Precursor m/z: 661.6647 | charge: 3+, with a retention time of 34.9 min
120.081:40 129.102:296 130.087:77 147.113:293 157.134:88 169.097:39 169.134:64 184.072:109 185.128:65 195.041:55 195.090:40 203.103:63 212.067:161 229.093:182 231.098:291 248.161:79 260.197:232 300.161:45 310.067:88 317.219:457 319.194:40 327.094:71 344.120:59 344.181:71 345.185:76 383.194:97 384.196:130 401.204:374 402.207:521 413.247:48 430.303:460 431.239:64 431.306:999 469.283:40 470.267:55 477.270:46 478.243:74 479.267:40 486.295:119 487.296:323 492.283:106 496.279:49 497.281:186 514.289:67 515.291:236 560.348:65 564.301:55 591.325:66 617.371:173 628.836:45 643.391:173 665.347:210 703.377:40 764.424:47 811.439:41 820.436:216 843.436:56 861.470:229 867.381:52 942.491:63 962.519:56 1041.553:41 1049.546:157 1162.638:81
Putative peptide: NNDPSVGHLSTPVTSSAATK 0.99
Mods: none
Formula: C82H135N25O32
Monoisotopic mass: 1981.9705 Da
Precursor error: +0.9 ppm
Bond coverage: 13 of 19
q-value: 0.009
Fragment ions:
129.102 y1-H2O
130.087 y1-NH3
147.113 y1
212.067 b2-NH3
229.093 b2
248.161 y2
319.194 y3
327.094 b3-NH3
344.120 b3
431.239 y9++
477.270 y5
478.243 internal PSVGH
564.301 y6
591.325 internal PSVGHL
665.347 y7
764.424 y8
811.439 y17-H2O++
820.436 y17++
861.470 y9
962.519 y10
1049.546 y11
1162.638 y12

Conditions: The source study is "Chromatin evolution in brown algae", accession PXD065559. Conditions of this sample: organism: Undaria pinnatifida; medium: Provasoli enriched seawater; extract: acid-extracted histones, in-gel trypsin digest; method: Orbitrap Astral, data-dependent acquisition. enzyme=trypsin. Fragmentation technique: HCD.